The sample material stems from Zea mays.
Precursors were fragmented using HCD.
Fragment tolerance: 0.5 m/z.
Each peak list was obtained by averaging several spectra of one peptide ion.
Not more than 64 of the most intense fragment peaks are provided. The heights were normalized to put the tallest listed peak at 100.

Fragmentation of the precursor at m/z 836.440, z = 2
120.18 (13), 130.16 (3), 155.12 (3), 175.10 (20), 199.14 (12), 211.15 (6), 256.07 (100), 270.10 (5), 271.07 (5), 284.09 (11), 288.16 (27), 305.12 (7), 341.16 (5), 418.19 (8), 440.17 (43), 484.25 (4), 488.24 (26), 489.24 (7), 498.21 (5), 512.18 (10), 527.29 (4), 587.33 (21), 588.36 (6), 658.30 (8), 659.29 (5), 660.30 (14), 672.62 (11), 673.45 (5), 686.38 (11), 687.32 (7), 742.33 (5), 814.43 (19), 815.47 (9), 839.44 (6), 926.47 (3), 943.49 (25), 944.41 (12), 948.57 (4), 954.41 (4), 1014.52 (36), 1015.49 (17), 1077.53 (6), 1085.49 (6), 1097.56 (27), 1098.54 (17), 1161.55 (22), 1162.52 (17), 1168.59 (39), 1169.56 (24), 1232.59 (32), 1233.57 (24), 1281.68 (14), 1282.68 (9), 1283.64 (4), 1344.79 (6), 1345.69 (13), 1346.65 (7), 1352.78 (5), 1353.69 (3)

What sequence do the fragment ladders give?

At charge 2+, a precursor m/z of 836.440 gives a neutral mass of 1670.865 Da.

Starting from water plus a proton (19.018), the y series reads from the C-terminus:
y1 175.10: +156.08 = R
y2 288.16: +113.06 = L/I
y4 488.24: +200.08 = a gap consistent with A + E, or C + P, or L/I + S, or T + V
y5 587.33: +99.09 = V
y6 686.38: +99.05 = V
y7 814.43: +128.05 = K/Q
y8 943.49: +129.06 = E
y9 1014.52: +71.03 = A
y10 1161.55: +147.03 = a mass that would fit F, or M(+15.99)
y11 1232.59: +71.04 = A
y12 1345.69: +113.10 = L/I
What remains between the final y ion and the whole peptide (MH+)? 326.18 = a mass that would fit Y + Y

Take a proton (1.007) as the start and read the b series from the N-terminus:
b(n) 256.07: +255.06 = a gap consistent with R + V
b(n) 440.17: +184.10 = a gap consistent with A + L/I, or P + S
b(n) 658.30: +218.13 = a gap consistent with A + F, or A + M(+15.99), or C + D, or M + S
b(n) 1085.49: +427.19 = a stretch that the mass alone does not identify

Given the precursor mass, the b ion at 256.07 and the y ion at 1345.69 break bonds that are 71.12 apart: A

Putting the steps together: <255.06>ALA<147.03>AE(K/Q)VV<200.08>LR. This is not a full sequence. I and L are not distinguished.

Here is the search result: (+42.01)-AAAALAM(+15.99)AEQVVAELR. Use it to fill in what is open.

255.06: (+42.01)-AAA, 255.122 by calculation
147.03: M(+15.99), 147.035 by calculation
200.08: AE, 200.080 by calculation
The peptide's calculated mass is 1670.866 Da.

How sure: 99%
Interpreted peaks:
mz,ion
175.10,y1
288.16,y2
488.24,y4
587.33,y5
686.38,y6
814.43,y7
943.49,y8
1014.52,y9
1161.55,y10
1232.59,y11
1345.69,y12
256.07,b3
440.17,b5
658.30,b7
1085.49,b11
270.10,y2-H2O
926.47,y8-NH3
489.24,y4 M+1
588.36,y5 M+1
687.32,y6 M+1
815.47,y7 M+1
944.41,y8 M+1
1015.49,y9 M+1
1162.52,y10 M+1
1233.57,y11 M+1
1346.65,y12 M+1